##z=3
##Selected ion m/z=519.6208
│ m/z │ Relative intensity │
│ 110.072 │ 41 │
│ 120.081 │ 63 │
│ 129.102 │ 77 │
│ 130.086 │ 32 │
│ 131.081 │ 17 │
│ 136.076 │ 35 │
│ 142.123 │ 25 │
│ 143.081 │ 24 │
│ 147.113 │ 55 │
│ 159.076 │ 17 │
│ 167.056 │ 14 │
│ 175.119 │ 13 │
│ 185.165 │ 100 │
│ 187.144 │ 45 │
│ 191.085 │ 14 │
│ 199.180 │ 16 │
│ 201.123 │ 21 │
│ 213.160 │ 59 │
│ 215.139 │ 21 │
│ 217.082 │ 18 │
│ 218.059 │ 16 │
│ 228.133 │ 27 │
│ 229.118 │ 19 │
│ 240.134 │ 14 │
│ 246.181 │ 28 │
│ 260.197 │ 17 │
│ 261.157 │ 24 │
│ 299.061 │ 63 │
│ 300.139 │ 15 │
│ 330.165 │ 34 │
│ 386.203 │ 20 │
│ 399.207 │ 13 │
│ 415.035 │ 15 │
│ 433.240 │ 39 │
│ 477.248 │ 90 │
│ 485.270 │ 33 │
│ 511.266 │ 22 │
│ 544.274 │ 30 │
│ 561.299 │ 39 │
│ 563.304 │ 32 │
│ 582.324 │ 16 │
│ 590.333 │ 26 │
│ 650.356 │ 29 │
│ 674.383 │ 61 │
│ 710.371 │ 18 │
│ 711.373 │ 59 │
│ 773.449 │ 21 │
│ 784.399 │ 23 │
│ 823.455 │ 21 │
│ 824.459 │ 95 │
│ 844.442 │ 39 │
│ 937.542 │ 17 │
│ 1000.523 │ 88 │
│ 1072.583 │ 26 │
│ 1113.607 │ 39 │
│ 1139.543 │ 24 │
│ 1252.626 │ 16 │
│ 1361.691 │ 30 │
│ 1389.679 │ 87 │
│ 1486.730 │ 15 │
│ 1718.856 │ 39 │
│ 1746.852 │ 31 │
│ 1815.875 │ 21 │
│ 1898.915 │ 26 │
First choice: SAVQVPMAVIQTANK (99%)
Modifications: none | Chemical formula: C67H117N19O21S | Monoisotopic mass: 1555.8392 Da | Precursor error: +0.9 ppm | Explained intensity: 28% | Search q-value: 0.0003 | Source protein: Formimidoyltransferase-cyclodeaminase (NEMVEDRAFT_v1g162049, A7RRV9) | Organism: Nematostella vectensis
Matched peaks:
| m/z | ion |
|---|---|
| 129.102 | y1-H2O |
| 130.086 | y1-NH3 |
| 131.081 | y2 2+ |
| 147.113 | y1 |
| 159.076 | b2 |
| 240.134 | b3-H2O |
| 261.157 | y2 |
| 300.139 | internal PMA |
| 386.203 | b4 |
| 399.207 | internal VPMA |
| 433.240 | y4 |
| 485.270 | b5 |
| 544.274 | y5-NH3 |
| 561.299 | y5 |
| 582.324 | b6 |
| 650.356 | y12 2+ |
| 674.383 | y6 |
| 773.449 | y7 |
| 784.399 | b8 |
| 1072.583 | y10 |

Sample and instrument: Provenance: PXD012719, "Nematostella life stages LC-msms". The sample analysed here came from Nematostella vectensis. Proteolytic enzyme: trypsin. Instrument of acquisition: Q Exactive. Where isotope peaks gave a fragment's charge, it was converted to its singly charged m/z.